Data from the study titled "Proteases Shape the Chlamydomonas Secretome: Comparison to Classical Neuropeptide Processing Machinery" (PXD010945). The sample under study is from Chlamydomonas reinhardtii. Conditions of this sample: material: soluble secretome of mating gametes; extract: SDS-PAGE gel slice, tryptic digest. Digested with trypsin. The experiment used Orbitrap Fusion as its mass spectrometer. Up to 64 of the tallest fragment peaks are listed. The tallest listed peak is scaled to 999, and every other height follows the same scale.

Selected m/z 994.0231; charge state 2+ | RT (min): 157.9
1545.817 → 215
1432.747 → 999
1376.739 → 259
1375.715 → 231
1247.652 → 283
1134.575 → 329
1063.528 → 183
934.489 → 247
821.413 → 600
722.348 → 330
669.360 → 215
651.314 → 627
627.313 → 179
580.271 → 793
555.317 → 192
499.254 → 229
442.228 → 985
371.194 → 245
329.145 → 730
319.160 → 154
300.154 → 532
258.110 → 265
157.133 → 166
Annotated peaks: a2 157.13; int. DAA 258.11; b3 300.15; y3 319.16; b4 371.19; b5 442.23; b6 555.32; y6 580.27; y7 651.31; b8 669.36; y8 722.35; y9 821.41; y10 934.49; y11 1063.53; y12 1134.58; y13 1247.65; y15 1375.72; y16 1432.75; y17 1545.82
Proposed sequence: ALDAALGGALAEIVAAGGFDGK [90%]
Precursor mass error: -5.3 ppm
Share of listed intensity explained: 84%
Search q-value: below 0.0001
Protein's organism: Chlamydomonas reinhardtii
Residues the ladder does not order: A1-D3, G17-F19, D20-K22